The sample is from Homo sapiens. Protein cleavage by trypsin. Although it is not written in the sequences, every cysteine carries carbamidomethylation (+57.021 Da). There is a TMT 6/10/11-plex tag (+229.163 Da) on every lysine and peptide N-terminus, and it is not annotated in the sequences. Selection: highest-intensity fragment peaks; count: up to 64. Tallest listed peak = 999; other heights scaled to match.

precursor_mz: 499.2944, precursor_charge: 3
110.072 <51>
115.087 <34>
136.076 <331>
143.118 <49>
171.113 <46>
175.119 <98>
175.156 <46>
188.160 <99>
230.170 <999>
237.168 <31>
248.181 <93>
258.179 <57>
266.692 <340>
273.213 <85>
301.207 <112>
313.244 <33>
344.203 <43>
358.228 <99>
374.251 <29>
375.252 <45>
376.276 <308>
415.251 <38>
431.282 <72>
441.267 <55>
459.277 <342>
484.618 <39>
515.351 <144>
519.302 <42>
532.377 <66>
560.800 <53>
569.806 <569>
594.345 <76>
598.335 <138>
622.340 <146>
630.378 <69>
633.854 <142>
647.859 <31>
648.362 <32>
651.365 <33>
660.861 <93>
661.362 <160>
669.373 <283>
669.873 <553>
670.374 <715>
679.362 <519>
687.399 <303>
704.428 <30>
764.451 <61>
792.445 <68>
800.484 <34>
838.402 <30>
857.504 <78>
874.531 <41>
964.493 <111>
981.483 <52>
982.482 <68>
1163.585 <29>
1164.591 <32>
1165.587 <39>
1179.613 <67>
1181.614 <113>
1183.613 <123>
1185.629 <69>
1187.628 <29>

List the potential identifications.
AGTYGLGDRK, probability 99%

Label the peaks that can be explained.
376.276,y1
532.377,y2
266.692,y2++
704.428,y4
874.531,y6
519.302,y7++
598.335,y9++
301.207,b1
358.228,b2
459.277,b3
622.340,b4
679.362,b5
792.445,b6
964.493,b8
560.800,b9++
515.351,y2-NH3
258.179,y2-NH3++
630.378,y3-NH3
687.399,y4-NH3
344.203,y4-NH3++
800.484,y5-NH3
857.504,y6-NH3
441.267,b3-H2O
273.213,a1
431.282,a3
594.345,a4
651.365,a5
764.451,a6
143.118,int. GL-CO
171.113,int. GL
136.076,Imm-Y
230.170,tag ion

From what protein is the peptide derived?
Microtubule-associated protein tau (MAPT, P10636), residues 15 to 24.

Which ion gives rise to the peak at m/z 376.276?
Assignment for m/z 376.276: y1, i.e. the last residue (K), charge 1+.